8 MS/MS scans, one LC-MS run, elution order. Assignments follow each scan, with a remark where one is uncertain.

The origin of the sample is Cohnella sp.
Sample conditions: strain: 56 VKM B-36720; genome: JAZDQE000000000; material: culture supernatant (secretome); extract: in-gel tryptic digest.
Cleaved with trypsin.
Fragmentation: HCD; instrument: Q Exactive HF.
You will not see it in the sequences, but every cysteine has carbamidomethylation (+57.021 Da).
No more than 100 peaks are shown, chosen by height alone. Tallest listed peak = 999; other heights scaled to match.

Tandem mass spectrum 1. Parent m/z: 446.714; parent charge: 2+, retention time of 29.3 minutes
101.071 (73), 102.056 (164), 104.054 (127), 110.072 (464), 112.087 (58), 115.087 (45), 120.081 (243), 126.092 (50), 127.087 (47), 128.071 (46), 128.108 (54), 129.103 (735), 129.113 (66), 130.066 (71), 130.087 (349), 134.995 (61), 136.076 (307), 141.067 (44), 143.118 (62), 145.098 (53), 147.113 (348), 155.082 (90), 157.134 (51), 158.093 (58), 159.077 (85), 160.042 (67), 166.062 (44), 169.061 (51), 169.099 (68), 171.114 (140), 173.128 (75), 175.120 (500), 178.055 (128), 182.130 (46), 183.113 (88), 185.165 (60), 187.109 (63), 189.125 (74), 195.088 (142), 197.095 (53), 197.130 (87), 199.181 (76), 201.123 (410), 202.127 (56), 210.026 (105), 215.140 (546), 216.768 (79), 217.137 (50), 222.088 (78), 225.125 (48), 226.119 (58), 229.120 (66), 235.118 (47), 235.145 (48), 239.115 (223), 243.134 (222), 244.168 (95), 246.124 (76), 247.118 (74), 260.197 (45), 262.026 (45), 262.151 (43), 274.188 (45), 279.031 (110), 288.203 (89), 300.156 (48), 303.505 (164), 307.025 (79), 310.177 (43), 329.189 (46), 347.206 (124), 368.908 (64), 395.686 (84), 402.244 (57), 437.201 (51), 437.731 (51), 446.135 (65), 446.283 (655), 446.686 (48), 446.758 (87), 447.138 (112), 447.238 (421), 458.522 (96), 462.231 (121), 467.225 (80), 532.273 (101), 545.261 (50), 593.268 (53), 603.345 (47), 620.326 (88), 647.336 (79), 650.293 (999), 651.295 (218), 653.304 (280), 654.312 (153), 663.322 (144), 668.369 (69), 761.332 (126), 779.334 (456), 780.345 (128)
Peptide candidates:
* IEGMDTAR 95%
Peak identities: 102.056 (Imm-E); 104.054 (Imm-M); 112.087 (Imm-R-17); 129.113 (Imm-R); 158.093 (y1-17); 175.120 (y1); 215.140 (a2); 225.125 (b2-18); 243.134 (b2); 300.156 (b3); 329.189 (y3-18); 347.206 (y3); 462.231 (y4); 593.268 (y5); 650.293 (y6); 651.295 (y6 iso1); 761.332 (y7-18); 779.334 (y7)

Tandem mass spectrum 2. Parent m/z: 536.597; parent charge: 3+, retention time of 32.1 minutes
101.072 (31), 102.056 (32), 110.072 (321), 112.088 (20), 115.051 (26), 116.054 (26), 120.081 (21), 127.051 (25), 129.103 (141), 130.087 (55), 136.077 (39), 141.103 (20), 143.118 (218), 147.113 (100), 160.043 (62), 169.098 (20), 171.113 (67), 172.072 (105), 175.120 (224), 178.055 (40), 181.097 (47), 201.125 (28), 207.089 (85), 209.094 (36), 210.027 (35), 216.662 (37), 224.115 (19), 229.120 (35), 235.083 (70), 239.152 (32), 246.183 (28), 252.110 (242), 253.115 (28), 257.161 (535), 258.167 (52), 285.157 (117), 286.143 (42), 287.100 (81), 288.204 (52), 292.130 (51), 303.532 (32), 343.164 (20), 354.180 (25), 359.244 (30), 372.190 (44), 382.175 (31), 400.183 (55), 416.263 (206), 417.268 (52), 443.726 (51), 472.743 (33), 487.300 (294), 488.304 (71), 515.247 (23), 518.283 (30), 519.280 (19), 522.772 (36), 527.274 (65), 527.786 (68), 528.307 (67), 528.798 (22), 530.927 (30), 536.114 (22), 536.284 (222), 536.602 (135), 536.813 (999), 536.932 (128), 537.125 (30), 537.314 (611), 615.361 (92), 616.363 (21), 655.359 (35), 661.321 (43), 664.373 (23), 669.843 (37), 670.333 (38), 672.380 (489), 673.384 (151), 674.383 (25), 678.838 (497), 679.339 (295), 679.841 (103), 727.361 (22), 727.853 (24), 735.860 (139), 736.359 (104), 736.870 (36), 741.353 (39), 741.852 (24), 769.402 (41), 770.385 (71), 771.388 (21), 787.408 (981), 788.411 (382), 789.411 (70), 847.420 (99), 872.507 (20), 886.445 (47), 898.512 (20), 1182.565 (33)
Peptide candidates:
* HNPSQPSWIDRDR 80%
Peak identities: 101.072 (Imm-Q); 110.072 (Imm-H); 112.088 (Imm-R-17); 175.120 (y1); 224.115 (a2); 235.083 (b2-17); 252.110 (b2); 253.115 (b2 iso1); 400.183 (SQPS internal); 515.247 (b9-18^2); 522.772 (y8^2); 678.838 (y11^2); 679.339 (y11^2 iso1); 679.841 (y11^2 iso2); 735.860 (y12^2); 736.359 (y12^2 iso1)

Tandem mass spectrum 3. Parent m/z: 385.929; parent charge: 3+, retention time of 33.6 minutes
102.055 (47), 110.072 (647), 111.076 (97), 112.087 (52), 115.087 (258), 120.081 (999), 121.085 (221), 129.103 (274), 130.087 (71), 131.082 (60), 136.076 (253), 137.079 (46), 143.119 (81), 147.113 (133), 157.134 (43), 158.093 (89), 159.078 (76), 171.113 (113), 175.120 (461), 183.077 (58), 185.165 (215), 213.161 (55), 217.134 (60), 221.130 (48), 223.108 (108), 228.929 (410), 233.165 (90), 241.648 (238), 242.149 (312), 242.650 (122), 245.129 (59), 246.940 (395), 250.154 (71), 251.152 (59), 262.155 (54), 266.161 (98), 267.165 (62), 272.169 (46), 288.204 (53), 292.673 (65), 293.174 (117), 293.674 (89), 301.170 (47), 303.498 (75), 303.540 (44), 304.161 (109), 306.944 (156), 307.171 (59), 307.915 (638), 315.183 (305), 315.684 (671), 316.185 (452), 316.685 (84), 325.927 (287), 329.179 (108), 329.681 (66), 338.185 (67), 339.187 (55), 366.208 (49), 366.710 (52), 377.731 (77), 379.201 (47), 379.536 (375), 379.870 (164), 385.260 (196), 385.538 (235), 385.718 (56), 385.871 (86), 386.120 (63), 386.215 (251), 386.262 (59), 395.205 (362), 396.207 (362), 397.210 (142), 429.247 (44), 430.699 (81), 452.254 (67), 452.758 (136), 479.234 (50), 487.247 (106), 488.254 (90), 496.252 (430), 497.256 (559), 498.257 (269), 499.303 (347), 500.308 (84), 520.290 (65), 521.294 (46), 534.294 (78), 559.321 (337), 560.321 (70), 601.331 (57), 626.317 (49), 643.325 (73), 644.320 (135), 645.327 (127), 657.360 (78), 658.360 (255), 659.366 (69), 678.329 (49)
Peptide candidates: none found

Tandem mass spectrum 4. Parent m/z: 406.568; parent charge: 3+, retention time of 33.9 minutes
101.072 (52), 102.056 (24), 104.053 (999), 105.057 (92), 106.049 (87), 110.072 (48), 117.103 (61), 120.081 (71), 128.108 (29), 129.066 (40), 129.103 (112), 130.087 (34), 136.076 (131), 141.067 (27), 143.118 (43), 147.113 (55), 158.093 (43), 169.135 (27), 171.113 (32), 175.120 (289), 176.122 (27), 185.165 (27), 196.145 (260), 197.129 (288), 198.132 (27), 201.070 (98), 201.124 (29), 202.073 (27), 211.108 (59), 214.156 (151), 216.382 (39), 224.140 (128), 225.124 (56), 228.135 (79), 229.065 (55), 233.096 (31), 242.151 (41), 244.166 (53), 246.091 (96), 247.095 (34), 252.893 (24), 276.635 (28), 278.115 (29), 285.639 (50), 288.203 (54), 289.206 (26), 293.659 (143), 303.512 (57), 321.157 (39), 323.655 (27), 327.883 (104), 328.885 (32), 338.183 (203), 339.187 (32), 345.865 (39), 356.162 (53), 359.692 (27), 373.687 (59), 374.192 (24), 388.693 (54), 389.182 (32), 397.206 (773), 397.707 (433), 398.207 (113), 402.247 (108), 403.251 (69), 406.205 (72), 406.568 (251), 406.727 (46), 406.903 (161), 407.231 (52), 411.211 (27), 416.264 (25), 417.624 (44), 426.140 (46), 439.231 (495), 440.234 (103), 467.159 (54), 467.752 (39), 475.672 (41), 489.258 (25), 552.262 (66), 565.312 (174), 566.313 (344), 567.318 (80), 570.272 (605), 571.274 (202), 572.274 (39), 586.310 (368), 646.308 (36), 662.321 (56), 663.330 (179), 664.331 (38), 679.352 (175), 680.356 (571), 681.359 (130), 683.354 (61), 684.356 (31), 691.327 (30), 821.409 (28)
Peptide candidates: unidentified

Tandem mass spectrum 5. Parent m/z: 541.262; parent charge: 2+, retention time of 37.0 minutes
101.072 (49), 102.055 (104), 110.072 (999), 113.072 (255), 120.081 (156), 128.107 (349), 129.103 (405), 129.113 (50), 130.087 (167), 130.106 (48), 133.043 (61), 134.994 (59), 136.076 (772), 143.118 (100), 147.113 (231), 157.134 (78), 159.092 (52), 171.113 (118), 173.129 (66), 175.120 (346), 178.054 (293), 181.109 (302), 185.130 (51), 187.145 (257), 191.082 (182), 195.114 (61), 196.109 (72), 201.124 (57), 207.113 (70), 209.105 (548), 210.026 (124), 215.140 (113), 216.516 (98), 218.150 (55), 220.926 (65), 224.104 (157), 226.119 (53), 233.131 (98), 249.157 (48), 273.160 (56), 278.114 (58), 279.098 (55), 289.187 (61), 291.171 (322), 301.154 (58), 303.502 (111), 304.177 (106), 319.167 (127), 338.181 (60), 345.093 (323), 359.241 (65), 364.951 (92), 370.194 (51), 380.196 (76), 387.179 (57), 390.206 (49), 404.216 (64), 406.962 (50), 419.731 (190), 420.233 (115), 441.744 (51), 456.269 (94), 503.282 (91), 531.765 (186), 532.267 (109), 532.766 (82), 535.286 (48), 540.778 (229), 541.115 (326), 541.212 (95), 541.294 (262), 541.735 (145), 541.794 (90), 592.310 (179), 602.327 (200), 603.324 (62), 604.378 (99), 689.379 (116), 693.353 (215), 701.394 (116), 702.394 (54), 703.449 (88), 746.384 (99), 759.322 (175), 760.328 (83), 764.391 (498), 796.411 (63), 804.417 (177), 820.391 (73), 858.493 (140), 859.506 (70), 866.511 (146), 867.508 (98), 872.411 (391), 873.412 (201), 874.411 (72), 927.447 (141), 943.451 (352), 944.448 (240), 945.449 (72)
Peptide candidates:
* GGYDSVVDAAK 90%
Peak identities: 129.103 (y1-18); 130.087 (y1-17); 130.106 (y1-18 iso1); 136.076 (Imm-Y); 147.113 (y1); 201.124 (y2-17); 218.150 (y2); 278.114 (b3); 289.187 (y3); 404.216 (y4); 503.282 (y5); 689.379 (y7); 804.417 (y8)

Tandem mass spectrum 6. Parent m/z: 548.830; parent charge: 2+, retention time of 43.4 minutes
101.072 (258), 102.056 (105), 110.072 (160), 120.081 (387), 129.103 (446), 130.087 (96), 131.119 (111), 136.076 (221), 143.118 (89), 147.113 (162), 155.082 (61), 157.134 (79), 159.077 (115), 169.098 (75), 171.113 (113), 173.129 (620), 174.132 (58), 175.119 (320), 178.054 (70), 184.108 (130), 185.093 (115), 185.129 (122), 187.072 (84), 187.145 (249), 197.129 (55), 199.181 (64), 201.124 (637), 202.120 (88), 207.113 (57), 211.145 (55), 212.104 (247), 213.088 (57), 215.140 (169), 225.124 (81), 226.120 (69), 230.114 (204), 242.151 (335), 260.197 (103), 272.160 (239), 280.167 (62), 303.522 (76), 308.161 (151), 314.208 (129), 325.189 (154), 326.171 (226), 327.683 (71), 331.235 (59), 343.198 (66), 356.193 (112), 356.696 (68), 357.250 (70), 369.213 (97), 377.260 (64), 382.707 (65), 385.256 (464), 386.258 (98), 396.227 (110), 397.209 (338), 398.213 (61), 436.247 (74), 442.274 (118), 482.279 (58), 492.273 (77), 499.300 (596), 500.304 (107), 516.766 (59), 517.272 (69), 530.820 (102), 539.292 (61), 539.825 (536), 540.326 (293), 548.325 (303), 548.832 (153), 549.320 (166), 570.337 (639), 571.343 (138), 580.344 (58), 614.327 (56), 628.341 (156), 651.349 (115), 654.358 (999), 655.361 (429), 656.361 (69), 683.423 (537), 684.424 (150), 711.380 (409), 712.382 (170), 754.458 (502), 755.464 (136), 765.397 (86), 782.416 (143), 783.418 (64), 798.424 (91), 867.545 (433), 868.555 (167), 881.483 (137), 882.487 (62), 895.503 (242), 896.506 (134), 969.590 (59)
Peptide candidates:
* QTLALAPQVR 99%
Peak identities: 101.072 (a1); 175.119 (y1); 202.120 (a2); 212.104 (b2-18); 213.088 (b2-17); 230.114 (b2); 325.189 (b3-18); 326.171 (b3-17); 343.198 (b3); 396.227 (b4-18); 397.209 (b4-17); 398.213 (b4-17 iso1); 499.300 (y4); 500.304 (y4 iso1); 539.825 (precursor-18^2); 540.326 (precursor-18^2 iso1); 548.832 (precursor^2); 570.337 (y5); 571.343 (y5 iso1); 580.344 (b6-18); 683.423 (y6); 684.424 (y6 iso1); 754.458 (y7); 755.464 (y7 iso1); 867.545 (y8); 868.555 (y8 iso1)

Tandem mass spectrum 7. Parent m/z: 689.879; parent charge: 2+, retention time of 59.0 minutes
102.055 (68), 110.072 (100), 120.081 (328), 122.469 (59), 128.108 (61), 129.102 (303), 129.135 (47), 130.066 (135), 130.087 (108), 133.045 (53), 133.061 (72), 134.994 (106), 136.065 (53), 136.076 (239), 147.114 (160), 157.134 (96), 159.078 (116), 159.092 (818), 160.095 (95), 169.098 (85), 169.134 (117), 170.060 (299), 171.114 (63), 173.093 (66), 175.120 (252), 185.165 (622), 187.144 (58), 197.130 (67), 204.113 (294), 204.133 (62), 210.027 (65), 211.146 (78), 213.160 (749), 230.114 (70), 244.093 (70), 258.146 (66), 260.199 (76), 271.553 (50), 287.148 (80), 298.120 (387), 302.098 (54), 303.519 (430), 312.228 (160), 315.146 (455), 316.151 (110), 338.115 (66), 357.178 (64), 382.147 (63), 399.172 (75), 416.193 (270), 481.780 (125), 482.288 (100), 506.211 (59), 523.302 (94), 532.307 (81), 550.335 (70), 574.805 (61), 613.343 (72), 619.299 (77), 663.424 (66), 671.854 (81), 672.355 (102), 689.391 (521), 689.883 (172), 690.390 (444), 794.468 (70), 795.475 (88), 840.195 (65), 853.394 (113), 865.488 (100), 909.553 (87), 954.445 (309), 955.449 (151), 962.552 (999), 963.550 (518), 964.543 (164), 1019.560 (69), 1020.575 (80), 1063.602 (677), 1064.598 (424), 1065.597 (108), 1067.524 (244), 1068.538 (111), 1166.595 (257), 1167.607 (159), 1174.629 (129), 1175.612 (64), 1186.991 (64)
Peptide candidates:
* VIVLTSFLDDEK 95%
Peak identities: 102.055 (Imm-E); 120.081 (Imm-F); 129.102 (y1-18); 130.087 (y1-17); 147.114 (y1); 185.165 (a2); 213.160 (b2); 258.146 (y2-18); 312.228 (b3); 506.211 (y4); 574.805 (y10-18^2); 619.299 (y5); 689.883 (precursor^2); 853.394 (y7); 954.445 (y8); 955.449 (y8 iso1); 1067.524 (y9); 1166.595 (y10); 1167.607 (y10 iso1)

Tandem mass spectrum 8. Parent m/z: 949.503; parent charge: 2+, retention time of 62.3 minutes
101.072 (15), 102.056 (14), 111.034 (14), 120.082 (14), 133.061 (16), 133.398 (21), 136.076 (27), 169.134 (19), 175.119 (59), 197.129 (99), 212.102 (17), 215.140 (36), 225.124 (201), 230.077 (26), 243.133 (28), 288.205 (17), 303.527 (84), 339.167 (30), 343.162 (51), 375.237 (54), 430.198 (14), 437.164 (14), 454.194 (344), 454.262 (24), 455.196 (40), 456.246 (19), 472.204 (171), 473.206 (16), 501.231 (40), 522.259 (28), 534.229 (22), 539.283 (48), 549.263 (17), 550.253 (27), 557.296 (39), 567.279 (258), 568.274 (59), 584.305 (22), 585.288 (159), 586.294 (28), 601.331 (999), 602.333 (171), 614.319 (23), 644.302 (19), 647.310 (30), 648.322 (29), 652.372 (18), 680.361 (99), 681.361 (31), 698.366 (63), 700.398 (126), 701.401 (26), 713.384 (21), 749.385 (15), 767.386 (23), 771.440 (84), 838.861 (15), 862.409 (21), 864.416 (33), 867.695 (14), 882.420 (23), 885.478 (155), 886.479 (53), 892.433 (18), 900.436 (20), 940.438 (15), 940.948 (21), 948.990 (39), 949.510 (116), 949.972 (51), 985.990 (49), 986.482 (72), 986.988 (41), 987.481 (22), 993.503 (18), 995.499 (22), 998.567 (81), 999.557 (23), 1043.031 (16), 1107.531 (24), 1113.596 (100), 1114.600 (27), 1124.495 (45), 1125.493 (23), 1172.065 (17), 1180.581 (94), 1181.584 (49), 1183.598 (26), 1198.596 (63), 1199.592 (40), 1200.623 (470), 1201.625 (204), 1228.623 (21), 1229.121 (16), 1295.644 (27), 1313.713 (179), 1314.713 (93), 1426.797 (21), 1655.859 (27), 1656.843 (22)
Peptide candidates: unknown